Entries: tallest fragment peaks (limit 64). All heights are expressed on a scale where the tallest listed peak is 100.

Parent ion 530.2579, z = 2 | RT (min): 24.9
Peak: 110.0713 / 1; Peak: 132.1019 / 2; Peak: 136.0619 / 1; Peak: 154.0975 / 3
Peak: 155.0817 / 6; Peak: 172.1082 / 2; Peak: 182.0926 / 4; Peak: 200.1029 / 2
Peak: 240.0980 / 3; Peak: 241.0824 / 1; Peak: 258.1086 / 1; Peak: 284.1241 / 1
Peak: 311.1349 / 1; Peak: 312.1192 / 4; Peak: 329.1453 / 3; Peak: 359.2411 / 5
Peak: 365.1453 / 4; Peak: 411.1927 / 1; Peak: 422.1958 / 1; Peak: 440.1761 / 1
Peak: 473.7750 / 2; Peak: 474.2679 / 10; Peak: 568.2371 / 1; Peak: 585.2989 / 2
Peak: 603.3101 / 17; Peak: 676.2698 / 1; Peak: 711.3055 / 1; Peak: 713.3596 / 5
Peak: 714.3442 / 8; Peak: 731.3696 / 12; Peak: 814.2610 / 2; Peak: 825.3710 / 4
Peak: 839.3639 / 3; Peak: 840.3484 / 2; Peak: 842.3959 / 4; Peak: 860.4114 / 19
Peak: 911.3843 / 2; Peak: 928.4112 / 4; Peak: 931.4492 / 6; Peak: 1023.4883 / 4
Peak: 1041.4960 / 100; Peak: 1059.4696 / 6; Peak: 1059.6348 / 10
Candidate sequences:
* QAEQEDRAL (0.99)
Mods: none
Chemical formula: C42H70N14O18
Mass error: +1.9 ppm
Backbone bonds with an ion: 7 of 8
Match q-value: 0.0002
Organism: Homo sapiens
Measured neutral mass: 1058.501 Da
Order taken from the database: R7-A8
Ions assigned:
* 860.4114 = y7+
* 603.3101 = y5+
* 731.3696 = y6+
* 474.2679 = y4+
* 714.3442 = y6-NH3+
* 931.4492 = y8+
* 359.2411 = y3+
* 713.3596 = y6-H2O+
* 928.4112 = b8+
* 842.3959 = y7-H2O+
* 182.0926 = b2-H2O+
* 312.1192 = b3-NH3+
* 329.1453 = b3+
* 839.3639 = b7-H2O+
* 240.0980 = int. EQ-H2O
* 172.1082 = a2+
* 840.3484 = b7-NH3+
* 585.2989 = y5-H2O+
* 911.3843 = b8-NH3+
* 200.1029 = b2+
* 132.1019 = y1+
* 311.1349 = b3-H2O+
* 422.1958 = y7-NH3++
* 258.1086 = int. EQ
* 568.2371 = b5-H2O+
* 440.1761 = b4-NH3+

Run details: The sample derives from Homo sapiens. Conditions of this sample: material: primary tumor tissue (rectum); clinical group: rectum adenocarcinoma; extract: HLA class I peptides (W6/32 immunoprecipitation). The peptides went into the measurement without being digested by a protease. Run on Orbitrap Ascend.